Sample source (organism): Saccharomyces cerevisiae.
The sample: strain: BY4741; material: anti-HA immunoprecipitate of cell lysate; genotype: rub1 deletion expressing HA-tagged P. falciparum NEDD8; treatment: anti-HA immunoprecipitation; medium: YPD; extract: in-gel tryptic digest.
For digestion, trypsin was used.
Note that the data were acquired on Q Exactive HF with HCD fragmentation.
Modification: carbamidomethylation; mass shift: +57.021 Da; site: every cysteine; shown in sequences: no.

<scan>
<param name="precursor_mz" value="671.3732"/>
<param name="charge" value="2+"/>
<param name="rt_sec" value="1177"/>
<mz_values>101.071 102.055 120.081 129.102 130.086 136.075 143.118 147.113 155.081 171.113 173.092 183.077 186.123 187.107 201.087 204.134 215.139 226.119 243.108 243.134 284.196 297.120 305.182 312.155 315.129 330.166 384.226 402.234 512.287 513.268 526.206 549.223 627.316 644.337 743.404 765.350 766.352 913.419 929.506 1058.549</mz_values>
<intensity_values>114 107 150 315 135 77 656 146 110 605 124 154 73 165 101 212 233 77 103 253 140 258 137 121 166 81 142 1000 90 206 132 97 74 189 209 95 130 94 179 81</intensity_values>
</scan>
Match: AVIESVVNQPTGK 99%
PTMs: none
Error: +1.4 ppm
Share of listed intensity explained: 78%
Taxon: Saccharomyces cerevisiae
Neutral mass: 1340.732 Da
Termini: one end was not made by the enzyme
Explained peaks:
  147.113 y1
  204.134 y2
  305.182 y3
  402.234 y4
  644.337 y6
  743.404 y7
  929.506 y9
  1058.549 y10
  171.113 b2
  284.196 b3
  129.102 y1-H2O
  130.086 y1-NH3
  186.123 y2-H2O
  187.107 y2-NH3
  384.226 y4-H2O
  512.287 y5-H2O
  513.268 y5-NH3
  627.316 y6-NH3
  143.118 a2
  215.139 int(IE-CO)
  226.119 int(QP)
  243.108 int(NQ)
  243.134 int(IE)
  312.155 int(IES-H2O)
  330.166 int(IES)
  101.071 immonium Q
  102.055 immonium E